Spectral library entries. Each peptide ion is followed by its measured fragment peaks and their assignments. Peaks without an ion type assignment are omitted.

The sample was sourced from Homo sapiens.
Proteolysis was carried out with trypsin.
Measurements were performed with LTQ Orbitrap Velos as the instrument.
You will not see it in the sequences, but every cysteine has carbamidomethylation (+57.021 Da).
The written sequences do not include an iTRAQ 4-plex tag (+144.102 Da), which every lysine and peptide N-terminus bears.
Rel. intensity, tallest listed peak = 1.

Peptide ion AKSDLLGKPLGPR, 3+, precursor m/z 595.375
145.108: 0.344 "cleaved tag"; 175.119: 0.172 "y1"; 329.195: 0.088 "y3"; 345.706: 0.814 "b4^2"; 402.248: 0.298 "b5^2"; 406.268: 0.088 "y6^2"
434.779: 0.307 "y7^2"; 458.791: 0.114 "b6^2"; 491.322: 0.195 "y8^2"; 539.332: 1.000 "y5"; 547.864: 0.928 "y9^2"; 589.376: 0.105 "precursor-H2O^3"
589.706: 0.160 "precursor-NH3^3"; 623.401: 0.614 "b8^2"; 690.406: 0.763 "b4"; 784.995: 0.109 "y12^2"; 803.490: 0.182 "b5"; 868.551: 0.366 "y7"
Match confidence: 99%

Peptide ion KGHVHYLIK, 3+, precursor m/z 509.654
110.071: 0.940 "immonium H"; 136.076: 0.090 "immonium Y"; 145.108: 0.135 "cleaved tag"; 209.140: 0.071 "internal-HV-CO"; 237.135: 0.107 "internal-HV"; 273.135: 0.224 "internal-HY-CO"
291.216: 0.958 "y1"; 301.130: 0.245 "internal-HY"; 306.198: 0.417 "b3^2"; 355.732: 0.155 "b4^2"; 404.300: 0.748 "y2"; 409.257: 0.485 "y5^2"
424.262: 0.686 "b5^2"; 505.794: 0.273 "b6^2"; 517.384: 0.863 "y3"; 562.336: 0.124 "b7^2"; 583.393: 0.321 "a3"; 611.388: 0.729 "b3"
680.447: 1.000 "y4"; 682.460: 0.455 "a4"; 710.457: 0.523 "b4"; 817.507: 0.163 "y5"
Match confidence: 99%

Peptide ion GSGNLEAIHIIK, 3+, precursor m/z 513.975
102.054: 0.058 "immonium E"; 110.071: 0.859 "immonium H"; 145.108: 0.214 "cleaved tag"; 223.156: 0.179 "internal-IH-CO"; 251.150: 0.203 "internal-IH"; 291.215: 0.873 "y1"
327.725: 0.336 "y4^2"; 384.268: 0.049 "y5^2"; 404.299: 1.000 "y2"; 460.226: 0.363 "b4"; 512.268: 0.191 "b9^2"; 517.383: 0.643 "y3"
545.318: 0.126 "a5"; 573.312: 0.377 "b5"; 654.443: 0.334 "y4"; 702.355: 0.571 "b6"; 767.532: 0.060 "y5"; 773.391: 0.787 "b7"
886.475: 0.290 "b8"
Match confidence: 99%

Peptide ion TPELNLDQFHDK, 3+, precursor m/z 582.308
110.071: 0.271 "immonium H"; 120.081: 0.318 "immonium F"; 145.108: 0.351 "cleaved tag"; 199.108: 0.099 "internal-PE-CO"; 218.163: 0.228 "a1"; 227.102: 0.218 "internal-PE"
228.135: 0.069 "internal-LN"; 246.158: 0.228 "b1"; 272.154: 0.288 "y3^2"; 291.216: 1.000 "y1"; 340.186: 0.091 "internal-PEL"; 401.205: 0.134 "y5-NH3^2"
406.242: 0.372 "y2"; 454.231: 0.117 "internal-PELN"; 472.254: 0.171 "b3"; 543.301: 0.433 "y3"; 585.336: 0.145 "b4"; 690.369: 0.208 "y4"
699.383: 0.300 "b5"; 801.401: 0.075 "y5-NH3"; 818.428: 0.088 "y5"; 933.458: 0.098 "y6"
Match confidence: 99%

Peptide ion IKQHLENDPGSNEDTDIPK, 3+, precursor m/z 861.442
145.106: 0.047 "cleaved tag"; 291.212: 0.172 "y1"; 356.153: 0.044 "internal-PGSN"; 388.264: 1.000 "y2"; 398.253: 0.278 "b4^2"; 454.795: 0.140 "b5^2"
485.194: 0.045 "internal-PGSNE"; 501.346: 0.218 "y3"; 519.316: 0.196 "b6^2"; 530.386: 0.053 "b2"; 576.337: 0.165 "b7^2"; 600.219: 0.078 "internal-PGSNED"
616.377: 0.031 "y4"; 624.844: 0.092 "b8-H2O^2"; 625.339: 0.139 "b8-NH3^2"; 633.849: 0.772 "b8^2"; 650.312: 0.029 "y11-NH3^2"; 658.443: 0.097 "b3"
658.820: 0.111 "y11^2"; 710.888: 0.030 "b10^2"; 717.420: 0.092 "y5"; 767.505: 0.049 "a4"; 795.499: 0.126 "b4"; 832.442: 0.059 "y6"
908.583: 0.049 "b5"; 1249.666: 0.027 "b8-NH3"; 1266.691: 0.187 "b8"; 1316.629: 0.068 "y11"
Match confidence: 99%